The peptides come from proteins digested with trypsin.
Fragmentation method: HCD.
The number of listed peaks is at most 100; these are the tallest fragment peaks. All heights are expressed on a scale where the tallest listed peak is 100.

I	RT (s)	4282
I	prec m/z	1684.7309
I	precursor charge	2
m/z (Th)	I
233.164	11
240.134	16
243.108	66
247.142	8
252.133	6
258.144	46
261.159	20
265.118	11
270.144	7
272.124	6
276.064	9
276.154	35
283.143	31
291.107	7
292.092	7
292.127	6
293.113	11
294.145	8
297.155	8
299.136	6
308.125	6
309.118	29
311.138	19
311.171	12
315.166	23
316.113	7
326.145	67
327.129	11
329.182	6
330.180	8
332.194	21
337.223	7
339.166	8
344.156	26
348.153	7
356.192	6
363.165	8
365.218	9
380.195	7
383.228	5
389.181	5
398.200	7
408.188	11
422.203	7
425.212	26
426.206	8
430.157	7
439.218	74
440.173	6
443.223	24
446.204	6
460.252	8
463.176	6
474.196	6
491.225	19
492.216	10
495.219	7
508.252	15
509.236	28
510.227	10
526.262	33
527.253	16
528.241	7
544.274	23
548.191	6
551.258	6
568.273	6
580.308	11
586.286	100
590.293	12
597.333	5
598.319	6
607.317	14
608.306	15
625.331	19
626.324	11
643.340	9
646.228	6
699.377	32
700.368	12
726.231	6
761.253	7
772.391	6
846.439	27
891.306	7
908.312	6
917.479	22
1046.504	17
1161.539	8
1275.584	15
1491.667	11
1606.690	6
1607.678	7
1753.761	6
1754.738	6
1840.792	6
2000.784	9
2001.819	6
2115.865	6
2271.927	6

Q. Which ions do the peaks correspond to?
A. 233.16 [int FI-CO], 243.11 [int NQ], 247.14 [int VF], 258.14 [y2-H2O], 261.16 [int FI], 265.12 [int YE-CO], 272.12 [int GVD], 276.06 [int DC(+57.02)], 276.15 [y2], 283.14 [int FY-CO], 292.13 [int FGS], 293.11 [int YE], 297.16 [b3-H2O], 308.13 [int GSY], 311.14 [int FY], 311.17 [int QTV-H2O], 315.17 [b3], 316.11 [int DEA], 326.15 [int NQT-H2O], 329.18 [int QTV], 332.19 [int AFI], 344.16 [int NQT], 348.15 [int EAF], 356.19 [int LNQ], 425.21 [b4-H2O], 426.21 [b4-NH3], 430.16 [int NDEA], 439.22 [y3], 443.22 [b4], 526.26 [b5-H2O], 527.25 [b5-NH3], 544.27 [b5], 568.27 [y4-H2O], 586.29 [y4], 625.33 [b6-H2O], 626.32 [b6-NH3], 643.34 [b6], 699.38 [y5], 772.39 [b7-H2O], 846.44 [y6], 917.48 [y7], 1046.50 [y8], 1161.54 [y9], 1275.58 [y10], 1491.67 [y12], 1606.69 [y13], 1753.76 [y14], 1840.79 [y15], 2000.78 [y16], 2115.87 [y17], 2271.93 [y19]

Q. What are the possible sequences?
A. SLNQTVFGSYGVDC(+57.02)SFDTDNDEAFIFYEK
Probability correct: 0.99

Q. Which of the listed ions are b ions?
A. b3, b4, b5 and b6.

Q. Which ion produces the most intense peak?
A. Assignment for m/z 586.286: y4, i.e. the last 4 residues (FYEK), charge 1+.

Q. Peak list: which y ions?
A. y2, y3, y4, y5, y6, y7, y8, y9, y10, y12, y13, y14, y15, y16, y17 and y19.